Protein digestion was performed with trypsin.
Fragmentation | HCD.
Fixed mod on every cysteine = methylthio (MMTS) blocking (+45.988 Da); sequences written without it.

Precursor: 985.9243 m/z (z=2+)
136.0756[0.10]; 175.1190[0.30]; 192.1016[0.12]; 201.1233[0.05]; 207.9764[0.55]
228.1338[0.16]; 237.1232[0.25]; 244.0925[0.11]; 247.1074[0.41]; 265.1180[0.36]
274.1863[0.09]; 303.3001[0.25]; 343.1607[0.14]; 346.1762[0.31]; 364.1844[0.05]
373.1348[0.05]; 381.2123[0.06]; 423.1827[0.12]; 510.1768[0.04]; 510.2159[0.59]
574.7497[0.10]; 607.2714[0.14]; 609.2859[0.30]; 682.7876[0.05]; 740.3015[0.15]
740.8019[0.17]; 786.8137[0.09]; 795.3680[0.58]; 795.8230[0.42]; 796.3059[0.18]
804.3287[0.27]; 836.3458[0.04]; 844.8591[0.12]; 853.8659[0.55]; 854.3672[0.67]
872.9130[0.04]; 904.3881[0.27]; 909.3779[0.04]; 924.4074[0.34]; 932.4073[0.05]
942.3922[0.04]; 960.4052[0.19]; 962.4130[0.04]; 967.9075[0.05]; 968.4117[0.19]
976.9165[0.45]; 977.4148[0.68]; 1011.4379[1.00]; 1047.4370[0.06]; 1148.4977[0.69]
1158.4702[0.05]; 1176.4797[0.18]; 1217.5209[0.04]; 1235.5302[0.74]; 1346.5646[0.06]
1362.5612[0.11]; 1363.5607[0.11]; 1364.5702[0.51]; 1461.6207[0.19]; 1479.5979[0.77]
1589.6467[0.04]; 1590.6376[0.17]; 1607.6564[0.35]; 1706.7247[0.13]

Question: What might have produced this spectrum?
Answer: YTVQDESHSEWVSCVR [99%]

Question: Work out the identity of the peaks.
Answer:
ion	m/z
y1 +R	175.1190
y2 +V	274.1863
y3 +C	423.1827
y4 +S	510.2159
y5 +V	609.2859
y6 +W	795.3680
y7 +E	924.4074
y8 +S	1011.4379
y9 +H	1148.4977
y9(2+)	574.7497
y10 +S	1235.5302
y11 +E	1364.5702
y11(2+)	682.7876
y12 +D	1479.5979
y12(2+)	740.3015
y13 +Q	1607.6564
y13(2+)	804.3287
y14 +V	1706.7247
y14(2+)	853.8659
y15(2+) +T	904.3881
b2 +YT	265.1180
b3 +V	364.1844
b5 +QD	607.2714
b8 +ESH	960.4052
b9 +S	1047.4370
b10 +E	1176.4797
b11 +W	1362.5612
b12 +V	1461.6207
y10-18	1217.5209
y11-18	1346.5646
y13-18	1589.6467
y13-17	1590.6376
y13-17(2+)	795.8230
y14-18(2+)	844.8591
b2-18	247.1074
b3-18	346.1762
b8-18	942.3922
b10-18	1158.4702
a2	237.1232
a8	932.4073
p-18(2+)	976.9165
p-17(2+)	977.4148
int TV	201.1233
int VQ	228.1338
int QD	244.0925
int VQD	343.1607
int QDE	373.1348
imm(Y)	136.0756
y12(2+) isotope	740.8019
y14(2+) isotope	854.3672
b11 isotope	1363.5607

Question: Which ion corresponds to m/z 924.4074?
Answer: The signal at m/z 924.4074 is annotated y7: the last 7 residues (EWVSCVR), charge 1+.

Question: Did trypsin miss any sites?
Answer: No missed sites.

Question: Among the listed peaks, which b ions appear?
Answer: b2, b3, b5, b8, b9, b10, b11 and b12.